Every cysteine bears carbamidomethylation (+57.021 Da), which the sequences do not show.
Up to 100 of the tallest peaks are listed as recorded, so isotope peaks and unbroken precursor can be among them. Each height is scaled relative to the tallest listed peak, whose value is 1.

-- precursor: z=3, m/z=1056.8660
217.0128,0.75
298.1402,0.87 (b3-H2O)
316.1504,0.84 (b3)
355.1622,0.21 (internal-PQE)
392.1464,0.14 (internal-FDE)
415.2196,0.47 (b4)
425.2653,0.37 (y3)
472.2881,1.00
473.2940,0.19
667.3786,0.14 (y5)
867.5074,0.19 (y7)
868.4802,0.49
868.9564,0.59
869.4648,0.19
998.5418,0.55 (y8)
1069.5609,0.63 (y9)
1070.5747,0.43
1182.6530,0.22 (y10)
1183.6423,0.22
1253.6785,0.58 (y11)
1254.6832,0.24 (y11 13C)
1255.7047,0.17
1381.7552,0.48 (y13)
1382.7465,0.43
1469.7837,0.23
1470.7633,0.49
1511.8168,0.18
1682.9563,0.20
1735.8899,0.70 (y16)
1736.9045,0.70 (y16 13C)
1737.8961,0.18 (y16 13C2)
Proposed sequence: DSLVLFDELGAGTDPQEGAALAMSILEHLR
Estimated confidence: 90%
Molecular formula: C138H222N36O47S
Mass error: -1.5 ppm
Share of listed intensity explained: 57%
Bond coverage: 11 of 29
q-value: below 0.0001
Protein's organism: Streptococcus mutans

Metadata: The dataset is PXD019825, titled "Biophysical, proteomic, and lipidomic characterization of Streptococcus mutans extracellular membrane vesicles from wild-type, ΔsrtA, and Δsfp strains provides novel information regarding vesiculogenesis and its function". The analysed material came from Streptococcus mutans serotype C. The sample: material: cytoplasmic membrane; medium: Terleckyj defined medium; genotype: sfp deletion. The sample was digested using trypsin. Recorded on Q Exactive HF.